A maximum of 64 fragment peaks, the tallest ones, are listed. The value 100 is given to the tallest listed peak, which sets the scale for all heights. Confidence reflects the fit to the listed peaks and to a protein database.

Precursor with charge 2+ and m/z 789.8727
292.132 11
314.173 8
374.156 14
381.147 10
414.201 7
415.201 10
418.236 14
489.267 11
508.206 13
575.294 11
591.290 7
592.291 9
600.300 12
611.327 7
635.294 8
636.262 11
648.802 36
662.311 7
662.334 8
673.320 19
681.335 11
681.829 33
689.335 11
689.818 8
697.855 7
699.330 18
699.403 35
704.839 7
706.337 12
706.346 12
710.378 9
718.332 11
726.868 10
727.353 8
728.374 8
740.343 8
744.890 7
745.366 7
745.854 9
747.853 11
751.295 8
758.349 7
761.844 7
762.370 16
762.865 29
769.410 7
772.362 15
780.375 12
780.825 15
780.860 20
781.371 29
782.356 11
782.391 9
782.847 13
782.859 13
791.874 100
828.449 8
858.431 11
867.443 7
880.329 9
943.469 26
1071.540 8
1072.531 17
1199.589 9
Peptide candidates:
#1 SEYQQDEPLAAEAK, near certain
Modified residues: none; Calculated mass: 1577.7209 Da; Explained intensity: 28%; Cleavages seen: 8 of 13; Precursor neutral mass: 1577.731 Da
Labelled peaks:
y4	418.24
y5	489.27
b4	508.21
y11-H2O^2+	591.29
y11^2+	600.30
b5	636.26
y12-NH3^2+	673.32
y12^2+	681.83
y7	699.40
b6	751.30
p-H2O^2+	780.86
y8	828.45
b7	880.33
y9	943.47
y10	1071.54
y11	1199.59

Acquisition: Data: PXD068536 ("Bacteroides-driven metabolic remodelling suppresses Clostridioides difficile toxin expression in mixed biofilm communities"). The sample derives from Phocaeicola dorei CL02T00C15. The sample: strain: CL02T00C15; medium: SAB+ broth. Cleaved with trypsin. Instrument: timsTOF Pro.